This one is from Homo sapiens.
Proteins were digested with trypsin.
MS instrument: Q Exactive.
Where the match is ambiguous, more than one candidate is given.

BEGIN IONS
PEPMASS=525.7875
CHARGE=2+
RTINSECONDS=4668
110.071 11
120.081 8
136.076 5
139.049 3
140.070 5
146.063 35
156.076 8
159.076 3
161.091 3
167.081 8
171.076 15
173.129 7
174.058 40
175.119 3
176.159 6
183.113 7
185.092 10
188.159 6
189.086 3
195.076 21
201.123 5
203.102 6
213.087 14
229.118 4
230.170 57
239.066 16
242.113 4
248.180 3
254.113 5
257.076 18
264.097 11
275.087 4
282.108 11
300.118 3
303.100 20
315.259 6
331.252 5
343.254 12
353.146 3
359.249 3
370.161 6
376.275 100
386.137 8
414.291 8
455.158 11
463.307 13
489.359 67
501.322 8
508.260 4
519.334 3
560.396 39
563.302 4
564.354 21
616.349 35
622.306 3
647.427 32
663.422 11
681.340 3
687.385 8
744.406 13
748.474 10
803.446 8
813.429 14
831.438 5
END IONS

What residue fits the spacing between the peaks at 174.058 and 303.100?
Delta = 129.042; match: glutamate (E) (residue mass 129.043).

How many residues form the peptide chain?
It contains 7 residues.

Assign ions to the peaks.
| m/z | ion |
|---|---|
| 146.063 | a1 |
| 159.076 | int SA |
| 161.091 | int TS-CO |
| 171.076 | int TS-H2O |
| 174.058 | b1 |
| 189.086 | int TS |
| 230.170 | cleaved tag |
| 303.100 | b2 |
| 359.249 | y1-NH3 |
| 376.275 | y1 |
| 386.137 | b3-H2O |
| 489.359 | y2 |
| 560.396 | y3 |
| 647.427 | y4 |
| 748.474 | y5 |

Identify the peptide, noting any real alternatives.
[Acetyl]-METSALK[TMT6plex] [99%]